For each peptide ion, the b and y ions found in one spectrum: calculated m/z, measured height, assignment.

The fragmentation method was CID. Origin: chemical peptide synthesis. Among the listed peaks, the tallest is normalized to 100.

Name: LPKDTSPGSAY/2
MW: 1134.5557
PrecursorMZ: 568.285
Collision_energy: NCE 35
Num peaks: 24
182.081 22 y1
211.144 6 b2
253.118 22 y2
321.676 2 b6++
339.239 9 b3
340.150 4 y3
397.172 10 y4
442.230 13 b9++
454.266 15 b4
463.217 2 y9++
477.748 99 b10++
494.225 99 y5
511.743 100 y10++
555.314 22 b5
581.257 15 y6
642.346 70 b6
682.304 7 y7
739.398 5 b7
796.420 7 b8
797.331 12 y8
883.452 31 b9
925.426 22 y9
954.489 32 b10
1022.479 10 y10

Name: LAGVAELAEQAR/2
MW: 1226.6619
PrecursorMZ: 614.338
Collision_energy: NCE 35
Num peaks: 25
175.119 2 y1
185.128 4 b2
242.150 10 b3
246.156 10 y2
341.218 17 b4
374.215 17 y3
408.714 1 y7++
412.255 25 b5
444.233 3 y8++
493.767 2 y9++
503.257 49 y4
522.278 11 y10++
541.298 23 b6
557.796 9 y11++
574.294 63 y5
654.382 23 b7
687.378 35 y6
725.419 22 b8
816.421 47 y7
854.462 12 b9
887.458 100 y8
982.520 9 b10
986.527 4 y9
1043.548 15 y10
1053.557 10 b11

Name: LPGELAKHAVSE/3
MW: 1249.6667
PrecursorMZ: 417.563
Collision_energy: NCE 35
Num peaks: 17
148.060 3 y1
211.144 3 b2
235.092 12 y2
334.161 1 y3
371.198 1 y7++
397.208 4 b4
405.198 8 y4
427.740 2 y8++
459.264 3 b9++
492.261 2 y9++
508.798 28 b10++
510.292 3 b5
520.772 30 y10++
542.257 2 y5
552.314 11 b11++
569.299 100 y11++
581.329 9 b6

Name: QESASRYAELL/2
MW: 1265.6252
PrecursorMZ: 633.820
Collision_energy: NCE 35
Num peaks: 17
245.186 15 y2
258.108 4 b2
374.229 6 y3
445.266 6 y4
447.209 2 b8++
503.210 29 b5
511.731 25 b9++
568.273 100 b10++
608.329 6 y5
659.311 4 b6
764.430 2 y6
851.462 4 y7
893.411 8 b8
922.499 2 y8
1009.531 12 y9
1022.454 15 b9
1135.538 2 b10

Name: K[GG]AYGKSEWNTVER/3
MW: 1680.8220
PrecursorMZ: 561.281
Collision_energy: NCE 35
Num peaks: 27
175.119 3 y1
304.162 6 y2
314.182 12 b2
375.201 1 b6++
403.230 15 y3
439.722 8 b7++
477.246 11 b3
504.278 26 y4
510.741 3 y8++
532.762 16 b8++
534.267 6 b4
574.788 5 y9++
589.783 8 b9++
603.299 19 y10++
618.321 28 y5
640.307 3 b10++
662.362 5 b5
684.831 100 y11++
689.841 2 b11++
720.349 27 y12++
749.394 2 b6
754.362 4 b12++
804.400 15 y6
878.437 7 b7
933.442 2 y7
1020.474 3 y8
1064.516 2 b8

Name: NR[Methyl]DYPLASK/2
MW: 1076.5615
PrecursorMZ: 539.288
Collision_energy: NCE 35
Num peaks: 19
234.145 30 y2
282.132 2 b4++
285.167 3 b2
305.182 21 y3
330.659 11 b5++
387.201 6 b6++
400.194 45 b3
418.266 3 y4
422.719 9 b7++
466.235 5 b8++
482.267 1 y8++
515.319 21 y5
563.257 23 b4
660.310 7 b5
678.382 35 y6
773.394 52 b6
793.409 10 y7
844.431 100 b7
931.463 44 b8

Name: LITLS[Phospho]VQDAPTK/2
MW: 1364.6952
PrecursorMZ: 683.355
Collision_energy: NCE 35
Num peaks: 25
227.175 32 b2
248.160 7 y2
328.223 24 b3
330.172 9 y6++
345.213 70 y3
416.250 64 y4
441.307 10 b4
463.205 10 y8++
519.747 6 y9++
531.277 46 y5
570.271 100 y10++
608.305 13 b5
626.813 90 y11++
659.336 57 y6
707.374 4 b6
758.404 15 y7
835.432 43 b7
925.403 78 y8
950.459 22 b8
1021.497 16 b9
1038.487 22 y9
1118.549 4 b10
1139.534 82 y10
1219.597 11 b11
1252.618 2 y11

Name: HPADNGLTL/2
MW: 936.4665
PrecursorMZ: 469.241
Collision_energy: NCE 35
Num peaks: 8
233.150 66 y2
235.119 1 b2
353.169 3 b7++
403.255 69 y4
535.226 1 b5
592.247 2 b6
705.331 100 b7
806.379 47 b8

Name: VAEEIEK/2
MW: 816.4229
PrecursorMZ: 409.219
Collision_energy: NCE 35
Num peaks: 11
147.113 2 y1
171.113 24 b2
276.155 2 y2
300.155 3 b3
389.239 3 y3
429.198 1 b4
518.282 8 y4
542.282 2 b5
647.325 100 y5
671.325 3 b6
718.362 36 y6